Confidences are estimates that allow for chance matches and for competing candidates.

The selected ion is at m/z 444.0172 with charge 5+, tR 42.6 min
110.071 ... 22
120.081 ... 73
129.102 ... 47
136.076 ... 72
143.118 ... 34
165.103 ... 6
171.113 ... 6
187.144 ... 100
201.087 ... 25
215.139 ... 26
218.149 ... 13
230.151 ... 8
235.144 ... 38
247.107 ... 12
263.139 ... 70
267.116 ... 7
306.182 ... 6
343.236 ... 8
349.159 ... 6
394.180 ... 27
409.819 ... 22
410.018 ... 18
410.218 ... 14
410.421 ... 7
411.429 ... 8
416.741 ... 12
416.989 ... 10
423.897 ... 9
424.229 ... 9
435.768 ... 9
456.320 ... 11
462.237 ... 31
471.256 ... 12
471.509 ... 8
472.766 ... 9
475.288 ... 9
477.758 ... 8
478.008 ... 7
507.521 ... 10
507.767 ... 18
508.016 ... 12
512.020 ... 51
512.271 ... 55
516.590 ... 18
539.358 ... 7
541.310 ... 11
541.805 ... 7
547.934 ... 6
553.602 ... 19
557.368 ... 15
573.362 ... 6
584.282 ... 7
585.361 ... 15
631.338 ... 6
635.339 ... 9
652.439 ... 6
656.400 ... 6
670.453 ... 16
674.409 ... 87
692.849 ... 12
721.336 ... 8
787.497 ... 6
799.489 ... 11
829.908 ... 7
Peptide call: VYMFQYDSTHGKFHGTVKA
Estimated confidence: 90%
PTMs: none | Elemental formula: C102H146N26O28S | Monoisotopic mass: 2215.0521 Da | Precursor mass error: -1.1 ppm | Matched intensity: 34% | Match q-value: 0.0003 | From protein: Glyceraldehyde-3-phosphate dehydrogenase (GAPDH, P04406) | Protein positions: 44-62 | Protein's organism: Homo sapiens | Neutral mass: 2215.050 Da
Peak labels: immonium H = 110.071 | immonium F = 120.081 | immonium Y = 136.076 | y2 = 218.149 | a2 = 235.144 | b2 = 263.139 | b3 = 394.180 | y12+++ = 423.897 | internal THGK = 424.229 | y13+++ = 462.237 | y9++ = 472.766 | y5 = 475.288 | y14+++ = 516.590 | y12++ = 635.339 | y13++ = 692.849 | y15-NH3++ = 829.908

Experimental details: Species listed for the study: Escherichia coli and Homo sapiens. Experimental condition: strain: A549; material: cells. Measurement was carried out with no protease digestion. Measured on Orbitrap Exploris 480 (HCD).